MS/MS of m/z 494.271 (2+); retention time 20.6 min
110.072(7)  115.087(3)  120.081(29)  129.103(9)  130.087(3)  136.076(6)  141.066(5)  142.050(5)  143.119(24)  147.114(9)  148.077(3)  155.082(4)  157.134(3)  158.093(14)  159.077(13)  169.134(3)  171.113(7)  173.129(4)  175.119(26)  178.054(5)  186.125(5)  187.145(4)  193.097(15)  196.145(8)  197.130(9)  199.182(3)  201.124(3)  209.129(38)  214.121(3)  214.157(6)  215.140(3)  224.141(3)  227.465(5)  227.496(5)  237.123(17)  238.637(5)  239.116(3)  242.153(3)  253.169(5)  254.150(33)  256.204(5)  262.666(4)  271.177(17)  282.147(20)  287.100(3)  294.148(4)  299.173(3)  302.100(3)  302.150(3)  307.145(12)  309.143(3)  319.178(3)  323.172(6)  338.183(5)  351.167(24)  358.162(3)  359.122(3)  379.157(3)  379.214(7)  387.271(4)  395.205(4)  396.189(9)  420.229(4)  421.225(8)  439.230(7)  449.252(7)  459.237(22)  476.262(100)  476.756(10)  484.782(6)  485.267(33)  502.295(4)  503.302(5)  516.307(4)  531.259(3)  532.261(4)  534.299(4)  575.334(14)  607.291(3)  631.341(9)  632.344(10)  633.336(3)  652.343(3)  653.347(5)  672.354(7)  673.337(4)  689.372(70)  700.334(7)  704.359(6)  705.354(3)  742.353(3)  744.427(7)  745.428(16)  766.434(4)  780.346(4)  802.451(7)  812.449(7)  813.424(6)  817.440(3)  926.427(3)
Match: [+57.0215]-QINVPGFR
Match confidence: moderate
Alternative assignments: -
Assigned peaks:
  476.262 y4
  689.372 y6
  254.150 int(VPG)
  485.267 prec-H2O(2+)
  120.081 imm. F
  175.119 y1
  459.237 y4-NH3
  282.147 b2-NH3
  271.177 a2
  158.093 a1
  575.334 y5
  396.189 b3-NH3
  197.130 int(VP)
  379.214 y3
  672.354 y6-NH3
  802.451 y7
  813.424 b7
  186.125 int(NV-CO)
  238.637 y4(2+)
  395.205 b3-H2O
  155.082 int(PG)
  299.173 b2
  214.121 int(NV)
  169.134 int(VP-CO)
  302.150 int(PGF)

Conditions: Protease used: trypsin. Peptides were fragmented with HCD and the spectra were recorded on Q Exactive HF.